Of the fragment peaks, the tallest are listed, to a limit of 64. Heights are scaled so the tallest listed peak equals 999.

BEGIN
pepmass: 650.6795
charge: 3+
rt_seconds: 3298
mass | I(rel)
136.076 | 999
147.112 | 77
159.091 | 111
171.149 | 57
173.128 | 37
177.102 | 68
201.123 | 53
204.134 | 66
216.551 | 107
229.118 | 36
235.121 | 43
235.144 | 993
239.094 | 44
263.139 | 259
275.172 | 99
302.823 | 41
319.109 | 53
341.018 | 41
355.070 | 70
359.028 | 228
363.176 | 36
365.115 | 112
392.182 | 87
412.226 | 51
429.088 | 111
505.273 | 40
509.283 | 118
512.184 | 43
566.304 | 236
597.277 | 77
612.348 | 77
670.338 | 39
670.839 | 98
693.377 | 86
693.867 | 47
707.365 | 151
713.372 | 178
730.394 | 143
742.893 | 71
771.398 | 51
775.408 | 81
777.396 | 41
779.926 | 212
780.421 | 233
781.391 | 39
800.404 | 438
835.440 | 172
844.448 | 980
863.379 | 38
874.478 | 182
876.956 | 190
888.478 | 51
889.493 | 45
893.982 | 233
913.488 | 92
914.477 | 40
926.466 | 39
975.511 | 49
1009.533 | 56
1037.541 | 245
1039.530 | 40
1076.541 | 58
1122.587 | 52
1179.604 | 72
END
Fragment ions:
- 147.11: y1
- 204.13: y2
- 275.17: y3
- 412.23: y4
- 509.28: y5
- 566.30: y6
- 713.37: y7
- 800.40: y8
- 913.49: y9
- 1076.54: y10
- 730.39: y14^2
- 779.93: y15^2
- 844.45: y16^2
- 893.98: y17^2
- 263.14: b2
- 392.18: b3
- 874.48: b8
- 1037.54: b9
- 835.44: y16-H2O^2
- 235.14: a2
- 975.51: precursor^2
- 173.13: int. IS-CO
- 201.12: int. IS
- 229.12: int. VE
- 235.12: int. PH
- 363.18: int. GPHA
- 136.08: imm(Y)
- 780.42: y15^2 isotope
Candidate sequences: {"YVEVGRVAYISFGPHAGK": "99%"}
Chemical formula: C91H136N24O24; Share of listed intensity explained: 71%; Bonds covered: 14 of 17

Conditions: Organism of origin: Mus musculus. The protein sample was treated with trypsin for digestion. The peptide ions were fragmented by HCD; the mass spectrometer was Q Exactive HF-X.